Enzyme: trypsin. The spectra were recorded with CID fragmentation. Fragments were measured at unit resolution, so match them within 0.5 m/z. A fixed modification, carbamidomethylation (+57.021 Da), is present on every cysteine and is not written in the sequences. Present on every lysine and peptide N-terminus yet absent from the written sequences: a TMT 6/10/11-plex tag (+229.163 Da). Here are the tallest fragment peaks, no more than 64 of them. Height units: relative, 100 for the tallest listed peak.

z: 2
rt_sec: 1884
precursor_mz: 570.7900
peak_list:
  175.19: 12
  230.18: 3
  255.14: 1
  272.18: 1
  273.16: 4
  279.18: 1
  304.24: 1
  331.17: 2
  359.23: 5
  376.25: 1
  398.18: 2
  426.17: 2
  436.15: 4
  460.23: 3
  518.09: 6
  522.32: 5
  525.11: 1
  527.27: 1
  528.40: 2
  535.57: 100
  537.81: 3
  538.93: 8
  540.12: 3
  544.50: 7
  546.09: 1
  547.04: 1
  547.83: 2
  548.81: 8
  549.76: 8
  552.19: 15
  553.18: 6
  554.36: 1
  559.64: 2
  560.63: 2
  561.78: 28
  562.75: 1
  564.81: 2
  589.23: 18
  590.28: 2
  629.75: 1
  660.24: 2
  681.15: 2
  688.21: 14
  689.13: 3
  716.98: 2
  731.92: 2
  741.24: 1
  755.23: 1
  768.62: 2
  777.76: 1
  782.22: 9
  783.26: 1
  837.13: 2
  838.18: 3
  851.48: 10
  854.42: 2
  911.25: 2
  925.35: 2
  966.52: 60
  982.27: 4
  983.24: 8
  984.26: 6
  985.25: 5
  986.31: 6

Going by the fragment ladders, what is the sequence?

Precursor record: m/z 570.7900 | charge 2+ | neutral mass 1139.565 Da.

Series: y; read from: C-terminus; start: water plus a proton (19.018):
y1 175.19: +156.17 = R
y ion 552.19: +377.00 = a gap, not read here
y ion 782.22: +230.03 = a gap that could be D + D, or E + T, or M + V
Subtracting the last y ion from MH+: 358.35 = E with the terminal +229.16

From the N-terminus, the b series, with one proton (1.007) as its origin:
b1 359.23: +358.22 = E with the terminal +229.16
b2 460.23: +101.00 = T
b3 589.23: +129.00 = E
b4 688.21: +98.98 = V
b5 851.48: +163.27 = Y
b6 966.52: +115.04 = D
Delta mass, final b ion to full peptide (MH+ minus water): 156.04 = R

The sequence assigned to this spectrum is ETEVYDR, and its computed mass is 1139.566 Da.

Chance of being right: 99%
Interpreted peaks:
175.19 → y1
552.19 → y4
782.22 → y6
359.23 → b1
460.23 → b2
589.23 → b3
688.21 → b4
851.48 → b5
966.52 → b6
273.16 → y2-NH3
436.15 → y3-NH3
331.17 → a1
561.78 → precursor-H2O²⁺
553.18 → y4 M+1
590.28 → b3 M+1
689.13 → b4 M+1
783.26 → y6 M+1